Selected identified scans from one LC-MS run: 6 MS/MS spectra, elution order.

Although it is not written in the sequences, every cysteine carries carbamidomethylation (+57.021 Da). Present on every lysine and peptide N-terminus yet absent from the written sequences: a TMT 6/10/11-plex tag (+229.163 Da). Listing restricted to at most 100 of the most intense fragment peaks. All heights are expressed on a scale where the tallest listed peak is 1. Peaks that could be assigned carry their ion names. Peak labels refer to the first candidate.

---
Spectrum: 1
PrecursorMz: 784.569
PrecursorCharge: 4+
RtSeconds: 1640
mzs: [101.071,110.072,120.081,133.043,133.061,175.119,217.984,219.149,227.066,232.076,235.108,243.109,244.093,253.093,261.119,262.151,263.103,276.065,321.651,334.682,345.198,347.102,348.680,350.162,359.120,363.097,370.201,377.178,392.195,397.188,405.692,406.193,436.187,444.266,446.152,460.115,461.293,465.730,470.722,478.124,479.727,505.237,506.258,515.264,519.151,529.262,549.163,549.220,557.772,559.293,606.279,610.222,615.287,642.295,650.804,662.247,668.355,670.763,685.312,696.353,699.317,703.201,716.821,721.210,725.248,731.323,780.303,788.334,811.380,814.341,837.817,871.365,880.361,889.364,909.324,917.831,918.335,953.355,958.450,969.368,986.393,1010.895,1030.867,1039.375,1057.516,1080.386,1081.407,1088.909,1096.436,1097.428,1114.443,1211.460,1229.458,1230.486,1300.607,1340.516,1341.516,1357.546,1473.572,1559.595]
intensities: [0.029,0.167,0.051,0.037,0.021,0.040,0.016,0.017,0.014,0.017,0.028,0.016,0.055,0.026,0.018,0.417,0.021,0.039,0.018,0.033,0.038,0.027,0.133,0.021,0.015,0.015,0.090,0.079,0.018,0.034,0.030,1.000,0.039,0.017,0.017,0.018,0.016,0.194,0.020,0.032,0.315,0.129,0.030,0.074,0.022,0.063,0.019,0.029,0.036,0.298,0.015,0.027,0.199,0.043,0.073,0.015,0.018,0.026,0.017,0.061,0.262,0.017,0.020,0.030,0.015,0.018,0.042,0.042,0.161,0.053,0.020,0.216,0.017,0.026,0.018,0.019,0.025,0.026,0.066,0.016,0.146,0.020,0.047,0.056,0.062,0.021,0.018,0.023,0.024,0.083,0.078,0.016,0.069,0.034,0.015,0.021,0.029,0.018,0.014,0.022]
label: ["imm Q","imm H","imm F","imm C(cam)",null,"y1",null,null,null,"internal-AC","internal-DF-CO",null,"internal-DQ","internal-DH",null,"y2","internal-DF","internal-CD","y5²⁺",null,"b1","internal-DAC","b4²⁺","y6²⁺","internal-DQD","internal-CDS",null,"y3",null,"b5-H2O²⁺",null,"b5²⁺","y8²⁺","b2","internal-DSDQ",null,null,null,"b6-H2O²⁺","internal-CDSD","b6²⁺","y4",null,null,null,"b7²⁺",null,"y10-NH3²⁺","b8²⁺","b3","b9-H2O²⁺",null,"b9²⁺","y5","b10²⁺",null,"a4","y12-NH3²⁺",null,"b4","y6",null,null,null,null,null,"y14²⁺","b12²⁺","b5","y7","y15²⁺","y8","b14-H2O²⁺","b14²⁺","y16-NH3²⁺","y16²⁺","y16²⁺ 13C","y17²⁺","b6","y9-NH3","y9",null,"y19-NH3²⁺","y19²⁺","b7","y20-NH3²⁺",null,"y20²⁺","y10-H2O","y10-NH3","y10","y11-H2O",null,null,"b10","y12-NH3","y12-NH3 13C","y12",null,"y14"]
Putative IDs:
#1 DVDHDFVGDACDSDQDQDGDGHQDSR selected as M+1 - 0.99
PTMs: only the fixed ones
Bond coverage: 23 of 25
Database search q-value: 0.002
Observed mass: 3134.247 Da (M+1 peak)

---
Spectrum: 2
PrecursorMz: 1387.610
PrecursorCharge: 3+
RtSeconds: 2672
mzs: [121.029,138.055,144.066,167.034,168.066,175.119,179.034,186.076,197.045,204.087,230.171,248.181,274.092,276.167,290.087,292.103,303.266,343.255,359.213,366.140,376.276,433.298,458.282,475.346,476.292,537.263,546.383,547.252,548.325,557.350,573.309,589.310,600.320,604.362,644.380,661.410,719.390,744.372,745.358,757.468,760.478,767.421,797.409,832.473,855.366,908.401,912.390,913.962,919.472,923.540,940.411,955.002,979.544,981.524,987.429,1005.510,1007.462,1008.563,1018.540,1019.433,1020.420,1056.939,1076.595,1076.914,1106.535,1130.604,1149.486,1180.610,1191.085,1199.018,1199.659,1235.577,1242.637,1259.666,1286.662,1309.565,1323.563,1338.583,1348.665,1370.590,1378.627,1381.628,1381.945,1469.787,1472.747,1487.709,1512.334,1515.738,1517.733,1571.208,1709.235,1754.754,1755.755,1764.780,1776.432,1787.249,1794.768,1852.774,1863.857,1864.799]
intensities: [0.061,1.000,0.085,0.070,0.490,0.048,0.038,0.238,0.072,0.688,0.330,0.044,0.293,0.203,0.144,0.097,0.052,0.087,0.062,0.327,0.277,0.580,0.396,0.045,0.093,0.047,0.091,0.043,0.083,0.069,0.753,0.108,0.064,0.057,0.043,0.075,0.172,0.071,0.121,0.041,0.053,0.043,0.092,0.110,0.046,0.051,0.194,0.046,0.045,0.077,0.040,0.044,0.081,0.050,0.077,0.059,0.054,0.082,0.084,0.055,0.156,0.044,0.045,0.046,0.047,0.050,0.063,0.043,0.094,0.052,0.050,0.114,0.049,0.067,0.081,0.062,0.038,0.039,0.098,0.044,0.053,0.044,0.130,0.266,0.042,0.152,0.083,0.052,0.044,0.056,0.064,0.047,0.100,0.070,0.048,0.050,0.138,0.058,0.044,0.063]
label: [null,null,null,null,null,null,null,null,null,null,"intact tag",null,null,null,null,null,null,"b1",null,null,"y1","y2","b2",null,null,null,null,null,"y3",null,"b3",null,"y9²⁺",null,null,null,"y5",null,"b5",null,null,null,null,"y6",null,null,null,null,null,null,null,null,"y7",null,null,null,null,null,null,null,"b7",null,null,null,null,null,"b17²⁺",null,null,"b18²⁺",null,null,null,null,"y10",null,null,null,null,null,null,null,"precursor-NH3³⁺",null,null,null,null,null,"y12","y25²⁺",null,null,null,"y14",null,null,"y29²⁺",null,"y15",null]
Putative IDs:
#1 LDN[Deamidated]GDCDQFCREEQNSVVCSCASGYFLGNDGK - 0.99
PTMs: deamidation on N3
Bond coverage: 16 of 31
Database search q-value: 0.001
Observed mass: 4159.808 Da

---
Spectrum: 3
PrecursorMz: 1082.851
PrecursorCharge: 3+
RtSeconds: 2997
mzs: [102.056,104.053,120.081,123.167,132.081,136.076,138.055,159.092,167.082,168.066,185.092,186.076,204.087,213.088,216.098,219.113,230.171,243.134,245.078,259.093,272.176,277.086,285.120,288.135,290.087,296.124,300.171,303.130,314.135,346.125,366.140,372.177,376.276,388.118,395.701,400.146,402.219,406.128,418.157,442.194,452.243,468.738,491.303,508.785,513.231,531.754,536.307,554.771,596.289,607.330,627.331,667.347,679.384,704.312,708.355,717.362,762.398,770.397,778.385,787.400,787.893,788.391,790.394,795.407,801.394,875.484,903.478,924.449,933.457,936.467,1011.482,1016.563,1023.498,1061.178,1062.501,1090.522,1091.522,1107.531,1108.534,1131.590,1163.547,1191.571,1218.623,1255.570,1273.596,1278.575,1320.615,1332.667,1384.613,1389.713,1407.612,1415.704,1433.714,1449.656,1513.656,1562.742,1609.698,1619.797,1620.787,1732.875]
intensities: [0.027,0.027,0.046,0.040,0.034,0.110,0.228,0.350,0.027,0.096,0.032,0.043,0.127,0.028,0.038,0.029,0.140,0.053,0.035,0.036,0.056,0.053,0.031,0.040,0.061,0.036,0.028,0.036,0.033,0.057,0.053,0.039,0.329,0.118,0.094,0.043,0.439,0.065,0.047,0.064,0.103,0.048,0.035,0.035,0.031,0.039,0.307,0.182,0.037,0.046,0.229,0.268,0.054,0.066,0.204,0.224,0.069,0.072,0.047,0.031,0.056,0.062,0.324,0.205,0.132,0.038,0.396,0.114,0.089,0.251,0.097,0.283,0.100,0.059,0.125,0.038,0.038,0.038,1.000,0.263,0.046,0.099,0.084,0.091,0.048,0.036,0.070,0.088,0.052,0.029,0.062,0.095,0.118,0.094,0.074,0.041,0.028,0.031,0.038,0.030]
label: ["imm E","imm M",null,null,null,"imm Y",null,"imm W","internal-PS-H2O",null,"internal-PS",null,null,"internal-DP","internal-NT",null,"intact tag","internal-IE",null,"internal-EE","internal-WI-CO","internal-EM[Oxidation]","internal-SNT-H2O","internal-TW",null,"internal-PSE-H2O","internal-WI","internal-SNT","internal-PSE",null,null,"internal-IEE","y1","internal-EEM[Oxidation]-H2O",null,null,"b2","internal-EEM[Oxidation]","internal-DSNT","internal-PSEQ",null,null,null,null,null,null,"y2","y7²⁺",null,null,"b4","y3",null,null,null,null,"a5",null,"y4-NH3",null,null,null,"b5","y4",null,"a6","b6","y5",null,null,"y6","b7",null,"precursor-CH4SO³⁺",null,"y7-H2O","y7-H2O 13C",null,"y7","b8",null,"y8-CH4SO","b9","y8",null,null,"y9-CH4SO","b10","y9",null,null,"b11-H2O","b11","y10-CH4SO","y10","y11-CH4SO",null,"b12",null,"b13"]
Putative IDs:
#1 GDPQYLLDSNTWIEEM[Oxidation]PSEQMCK selected as M+1 - 0.99
PTMs: oxidation on M16
Bond coverage: 20 of 22
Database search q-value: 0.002
Observed mass: 3245.531 Da (M+1 peak)

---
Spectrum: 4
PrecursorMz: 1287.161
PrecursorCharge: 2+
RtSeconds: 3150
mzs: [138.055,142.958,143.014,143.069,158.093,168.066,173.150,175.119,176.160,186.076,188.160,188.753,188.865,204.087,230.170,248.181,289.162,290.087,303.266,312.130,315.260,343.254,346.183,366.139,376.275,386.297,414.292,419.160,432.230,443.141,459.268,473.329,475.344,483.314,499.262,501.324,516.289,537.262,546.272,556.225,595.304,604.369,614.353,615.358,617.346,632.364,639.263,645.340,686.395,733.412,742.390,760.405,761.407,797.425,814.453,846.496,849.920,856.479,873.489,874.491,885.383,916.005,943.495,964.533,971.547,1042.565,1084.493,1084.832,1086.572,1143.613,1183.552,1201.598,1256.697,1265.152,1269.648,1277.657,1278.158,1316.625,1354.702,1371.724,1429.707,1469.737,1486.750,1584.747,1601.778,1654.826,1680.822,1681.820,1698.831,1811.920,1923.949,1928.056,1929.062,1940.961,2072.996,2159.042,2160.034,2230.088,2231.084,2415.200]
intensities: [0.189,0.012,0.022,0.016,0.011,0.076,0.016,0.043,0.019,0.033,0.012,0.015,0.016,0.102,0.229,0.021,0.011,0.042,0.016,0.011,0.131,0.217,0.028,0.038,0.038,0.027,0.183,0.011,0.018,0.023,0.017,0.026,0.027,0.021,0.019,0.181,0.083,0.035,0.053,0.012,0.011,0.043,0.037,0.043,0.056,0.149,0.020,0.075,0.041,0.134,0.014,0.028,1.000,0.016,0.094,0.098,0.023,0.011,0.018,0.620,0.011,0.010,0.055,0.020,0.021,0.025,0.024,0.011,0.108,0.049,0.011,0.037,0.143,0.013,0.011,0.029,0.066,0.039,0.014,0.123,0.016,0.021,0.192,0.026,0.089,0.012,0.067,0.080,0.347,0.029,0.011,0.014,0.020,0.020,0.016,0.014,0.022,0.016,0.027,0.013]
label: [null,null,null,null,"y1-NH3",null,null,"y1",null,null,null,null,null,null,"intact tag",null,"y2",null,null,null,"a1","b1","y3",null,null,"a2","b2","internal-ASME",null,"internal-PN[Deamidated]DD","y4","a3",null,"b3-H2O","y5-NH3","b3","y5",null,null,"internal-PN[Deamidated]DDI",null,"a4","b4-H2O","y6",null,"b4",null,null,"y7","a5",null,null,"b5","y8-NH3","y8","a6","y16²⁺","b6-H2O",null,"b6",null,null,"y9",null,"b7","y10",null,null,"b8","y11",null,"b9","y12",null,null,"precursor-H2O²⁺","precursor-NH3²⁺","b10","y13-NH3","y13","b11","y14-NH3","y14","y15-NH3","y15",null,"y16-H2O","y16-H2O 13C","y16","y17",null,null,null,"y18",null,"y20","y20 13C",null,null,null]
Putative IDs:
#1 IASMEIPN[Deamidated]DDITVEQAVGLGNR selected as M+1 - 0.90
PTMs: deamidation on N8
Bond coverage: 21 of 21
Observed mass: 2572.307 Da (M+1 peak)

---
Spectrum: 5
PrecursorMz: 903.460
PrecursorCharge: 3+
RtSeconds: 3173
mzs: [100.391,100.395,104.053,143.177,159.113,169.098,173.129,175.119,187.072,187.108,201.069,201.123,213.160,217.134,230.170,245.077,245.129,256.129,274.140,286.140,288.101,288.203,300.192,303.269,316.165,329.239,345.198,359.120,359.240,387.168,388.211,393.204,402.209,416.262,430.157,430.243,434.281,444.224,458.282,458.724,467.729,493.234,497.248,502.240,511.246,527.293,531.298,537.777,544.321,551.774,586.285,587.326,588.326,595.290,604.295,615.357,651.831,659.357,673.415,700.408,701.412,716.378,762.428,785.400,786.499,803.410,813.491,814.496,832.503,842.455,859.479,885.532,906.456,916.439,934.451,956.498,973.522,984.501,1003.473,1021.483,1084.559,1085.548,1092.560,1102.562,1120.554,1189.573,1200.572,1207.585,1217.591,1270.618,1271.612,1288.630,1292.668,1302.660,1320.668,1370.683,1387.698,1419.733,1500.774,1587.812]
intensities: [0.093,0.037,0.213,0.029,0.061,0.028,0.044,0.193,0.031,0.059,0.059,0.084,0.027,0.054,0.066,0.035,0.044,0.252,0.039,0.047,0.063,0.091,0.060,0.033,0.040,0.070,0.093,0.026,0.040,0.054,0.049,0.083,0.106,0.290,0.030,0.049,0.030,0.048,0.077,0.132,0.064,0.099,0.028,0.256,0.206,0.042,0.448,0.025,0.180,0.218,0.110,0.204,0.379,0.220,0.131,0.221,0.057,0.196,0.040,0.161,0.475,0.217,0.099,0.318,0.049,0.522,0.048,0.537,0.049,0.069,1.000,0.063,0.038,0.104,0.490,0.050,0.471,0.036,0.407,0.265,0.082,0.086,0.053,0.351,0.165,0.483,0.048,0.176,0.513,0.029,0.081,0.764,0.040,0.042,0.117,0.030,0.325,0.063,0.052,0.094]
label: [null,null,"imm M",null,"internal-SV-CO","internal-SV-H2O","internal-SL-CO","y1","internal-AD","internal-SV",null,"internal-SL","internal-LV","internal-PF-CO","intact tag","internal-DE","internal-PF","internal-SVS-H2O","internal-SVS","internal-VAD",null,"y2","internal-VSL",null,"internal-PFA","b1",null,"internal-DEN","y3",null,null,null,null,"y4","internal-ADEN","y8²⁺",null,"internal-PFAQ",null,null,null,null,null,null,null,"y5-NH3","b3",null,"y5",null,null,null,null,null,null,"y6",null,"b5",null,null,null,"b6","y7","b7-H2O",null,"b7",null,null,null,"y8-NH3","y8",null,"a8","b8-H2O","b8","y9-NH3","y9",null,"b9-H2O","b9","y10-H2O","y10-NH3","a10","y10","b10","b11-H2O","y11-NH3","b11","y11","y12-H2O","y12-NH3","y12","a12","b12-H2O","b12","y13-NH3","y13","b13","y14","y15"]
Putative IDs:
#1 VSN[Deamidated]GAGSMSVSLVADENPFAQGALR selected as M+1 - 0.90
PTMs: deamidation on N3
Bond coverage: 22 of 24
Observed mass: 2707.358 Da (M+1 peak)

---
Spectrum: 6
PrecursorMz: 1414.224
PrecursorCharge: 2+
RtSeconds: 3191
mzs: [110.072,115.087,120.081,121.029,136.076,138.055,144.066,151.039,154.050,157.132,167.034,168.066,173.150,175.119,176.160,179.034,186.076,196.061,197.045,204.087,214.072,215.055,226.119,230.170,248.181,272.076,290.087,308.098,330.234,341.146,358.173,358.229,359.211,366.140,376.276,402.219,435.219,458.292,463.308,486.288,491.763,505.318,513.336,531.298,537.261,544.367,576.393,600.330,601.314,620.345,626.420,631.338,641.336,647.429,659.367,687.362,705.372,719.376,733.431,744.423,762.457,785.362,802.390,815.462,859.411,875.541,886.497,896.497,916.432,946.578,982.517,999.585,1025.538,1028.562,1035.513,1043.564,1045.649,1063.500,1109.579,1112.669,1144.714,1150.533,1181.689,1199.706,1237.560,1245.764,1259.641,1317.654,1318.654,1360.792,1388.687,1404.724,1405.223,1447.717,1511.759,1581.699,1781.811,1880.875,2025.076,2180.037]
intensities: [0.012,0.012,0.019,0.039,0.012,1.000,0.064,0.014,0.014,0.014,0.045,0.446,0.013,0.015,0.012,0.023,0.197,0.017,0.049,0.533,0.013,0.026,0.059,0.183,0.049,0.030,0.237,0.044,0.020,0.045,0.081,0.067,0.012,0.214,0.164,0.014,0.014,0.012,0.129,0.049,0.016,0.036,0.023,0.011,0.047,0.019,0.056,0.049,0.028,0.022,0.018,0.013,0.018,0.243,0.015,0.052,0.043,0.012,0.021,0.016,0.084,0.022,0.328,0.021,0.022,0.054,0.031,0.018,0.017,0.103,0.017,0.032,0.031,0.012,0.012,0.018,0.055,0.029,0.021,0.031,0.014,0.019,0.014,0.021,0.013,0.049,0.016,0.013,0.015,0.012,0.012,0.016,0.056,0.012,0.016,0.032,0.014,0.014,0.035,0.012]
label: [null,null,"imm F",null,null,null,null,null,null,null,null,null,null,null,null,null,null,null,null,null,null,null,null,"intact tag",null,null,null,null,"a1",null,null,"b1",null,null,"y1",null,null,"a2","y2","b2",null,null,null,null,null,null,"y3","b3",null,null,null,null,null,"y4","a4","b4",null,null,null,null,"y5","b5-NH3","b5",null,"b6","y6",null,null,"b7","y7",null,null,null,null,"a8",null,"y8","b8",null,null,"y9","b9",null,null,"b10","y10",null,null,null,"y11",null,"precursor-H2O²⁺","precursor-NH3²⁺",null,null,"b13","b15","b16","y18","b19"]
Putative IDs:
#1 QQNSN[Deamidated]GGFSSTQDTVVALDALSK selected as M+1 - 0.90
PTMs: deamidation on N5
Bond coverage: 21 of 22
Observed mass: 2826.433 Da (M+1 peak)

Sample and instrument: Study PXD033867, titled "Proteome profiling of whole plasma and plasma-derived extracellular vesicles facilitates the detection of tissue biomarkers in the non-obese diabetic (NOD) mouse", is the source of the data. Sample: Mus musculus. Plasma from pre-diabetic NOD mice (a type 1 diabetes model) was profiled as whole depleted plasma and as plasma-derived extracellular vesicle fractions. The aim was to test whether parallel analysis increases proteome depth and helps find tissue-enriched proteins. Plasma depleted of albumin, transferrin and IgG, TMT 10-plex labelled, peptides fractionated by HiRIEF (IPG 3-10), then LC-MS/MS on Q Exactive HF. Conditions of this sample: strain: NOD; fraction: HiRIEF fraction 02. The digestion used trypsin. Measured on Q Exactive HF (HCD).